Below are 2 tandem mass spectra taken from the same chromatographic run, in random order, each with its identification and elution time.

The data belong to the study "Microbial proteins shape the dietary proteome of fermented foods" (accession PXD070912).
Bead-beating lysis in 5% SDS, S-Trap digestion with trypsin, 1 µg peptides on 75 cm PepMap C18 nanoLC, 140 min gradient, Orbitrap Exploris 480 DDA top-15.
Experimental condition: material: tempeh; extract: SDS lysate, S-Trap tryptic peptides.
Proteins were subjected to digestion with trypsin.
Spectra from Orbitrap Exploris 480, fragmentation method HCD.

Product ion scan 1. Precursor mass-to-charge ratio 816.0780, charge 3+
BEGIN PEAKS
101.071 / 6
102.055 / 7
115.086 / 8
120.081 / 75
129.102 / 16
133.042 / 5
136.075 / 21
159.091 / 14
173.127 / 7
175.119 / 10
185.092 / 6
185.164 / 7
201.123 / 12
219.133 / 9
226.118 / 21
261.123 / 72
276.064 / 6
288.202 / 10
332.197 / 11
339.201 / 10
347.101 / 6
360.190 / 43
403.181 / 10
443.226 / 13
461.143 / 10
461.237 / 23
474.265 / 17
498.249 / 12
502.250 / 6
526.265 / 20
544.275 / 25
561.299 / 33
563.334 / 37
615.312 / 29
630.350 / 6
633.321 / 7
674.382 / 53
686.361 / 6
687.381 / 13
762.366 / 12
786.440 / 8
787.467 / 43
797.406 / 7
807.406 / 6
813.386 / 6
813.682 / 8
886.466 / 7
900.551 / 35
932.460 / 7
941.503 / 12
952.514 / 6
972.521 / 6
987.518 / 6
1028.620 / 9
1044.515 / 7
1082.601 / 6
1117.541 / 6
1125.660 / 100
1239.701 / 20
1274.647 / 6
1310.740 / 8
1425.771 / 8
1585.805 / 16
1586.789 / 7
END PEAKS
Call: (+42.01)-AFVTTAEVC(+57.02)DANPQLILSGELR, 0.99
Identified fragments: 101.071 imm(Q); 102.055 imm(E); 120.081 imm(F); 133.042 imm(C(cam)); 173.127 VT-CO internal; 175.119 y1; 201.123 VT internal; 226.118 PQ internal; 261.123 b2; 276.064 C(+57.02)D internal; 288.202 y2; 332.197 a3; 339.201 PQL internal; 347.101 C(+57.02)DA internal; 360.190 b3; 403.181 TTAE internal; 443.226 b4-H2O; 461.143 C(+57.02)DAN internal; 461.237 b4; 474.265 y4; 544.275 b5-H2O; 561.299 y5; 563.334 y10²⁺; 615.312 b6-H2O; 633.321 b6; 674.382 y6; 762.366 b7; 787.467 y7; 900.551 y8; 1125.660 y10; 1239.701 y11; 1310.740 y12; 1425.771 y13; 1585.805 y14
tR = 119.0 min

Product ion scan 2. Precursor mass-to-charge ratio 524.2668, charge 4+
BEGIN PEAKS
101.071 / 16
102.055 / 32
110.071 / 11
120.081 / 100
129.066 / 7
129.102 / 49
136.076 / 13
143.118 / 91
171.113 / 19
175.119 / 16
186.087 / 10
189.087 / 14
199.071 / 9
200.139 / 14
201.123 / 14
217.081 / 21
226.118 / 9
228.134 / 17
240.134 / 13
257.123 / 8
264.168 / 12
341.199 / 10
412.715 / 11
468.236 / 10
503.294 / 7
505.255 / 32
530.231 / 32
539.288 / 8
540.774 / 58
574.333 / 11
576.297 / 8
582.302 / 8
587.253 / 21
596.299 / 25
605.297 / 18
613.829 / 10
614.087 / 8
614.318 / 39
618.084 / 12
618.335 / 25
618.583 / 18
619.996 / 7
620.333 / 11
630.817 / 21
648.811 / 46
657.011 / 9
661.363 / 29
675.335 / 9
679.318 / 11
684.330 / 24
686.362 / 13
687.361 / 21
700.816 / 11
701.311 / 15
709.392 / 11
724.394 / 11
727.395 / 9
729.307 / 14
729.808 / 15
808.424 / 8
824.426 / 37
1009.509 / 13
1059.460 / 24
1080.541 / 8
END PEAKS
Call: EKLQDIASEAGQYSAEKAR, 0.99
Identified fragments: 101.071 imm(Q); 102.055 a1; 136.076 imm(Y); 175.119 y1; 240.134 b2-H2O; 257.123 AGQ internal; 412.715 y7²⁺; 468.236 y8-NH3²⁺; 503.294 y4; 505.255 y9²⁺; 540.774 y10²⁺; 574.333 y5; 596.299 b5-H2O; 605.297 y11²⁺; 614.318 b5; 648.811 y12²⁺; 661.363 y6; 684.330 y13²⁺; 709.392 b6-H2O; 727.395 b6; 824.426 y7; 1009.509 y9; 1080.541 y10
tR = 53.5 min